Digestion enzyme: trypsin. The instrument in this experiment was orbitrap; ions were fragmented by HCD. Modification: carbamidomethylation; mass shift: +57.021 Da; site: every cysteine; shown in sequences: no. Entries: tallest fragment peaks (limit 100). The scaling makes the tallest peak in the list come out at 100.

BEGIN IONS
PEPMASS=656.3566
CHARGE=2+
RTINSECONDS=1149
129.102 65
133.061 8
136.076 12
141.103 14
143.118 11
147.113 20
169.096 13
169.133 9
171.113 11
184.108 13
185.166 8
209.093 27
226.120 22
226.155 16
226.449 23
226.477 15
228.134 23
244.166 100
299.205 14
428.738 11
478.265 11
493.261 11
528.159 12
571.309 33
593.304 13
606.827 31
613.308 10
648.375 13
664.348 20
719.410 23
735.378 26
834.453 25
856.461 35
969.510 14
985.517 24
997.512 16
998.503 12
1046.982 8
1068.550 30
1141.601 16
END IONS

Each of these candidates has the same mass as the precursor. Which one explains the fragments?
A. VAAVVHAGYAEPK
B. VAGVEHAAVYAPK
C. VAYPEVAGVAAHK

Pick B, VAGVEHAAVYAPK. Matched b and y ion counts: 9 for A, 20 for B and 5 for C.

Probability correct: 0.99
Peaks accounted for:
| m/z | ion |
|---|---|
| 129.102 | y1-H2O |
| 136.076 | imm(Y) |
| 141.103 | AP-CO internal |
| 143.118 | a2 |
| 147.113 | y1 |
| 169.096 | AP internal |
| 171.113 | b2 |
| 226.155 | y2-H2O |
| 228.134 | b3 |
| 244.166 | y2 |
| 428.738 | y8++ |
| 478.265 | y4 |
| 493.261 | y9++ |
| 571.309 | y11++ |
| 593.304 | b6 |
| 606.827 | y12++ |
| 648.375 | y6 |
| 664.348 | b7 |
| 719.410 | y7 |
| 735.378 | b8 |
| 834.453 | b9 |
| 856.461 | y8 |
| 985.517 | y9 |
| 997.512 | b10 |
| 1068.550 | b11 |
| 1141.601 | y11 |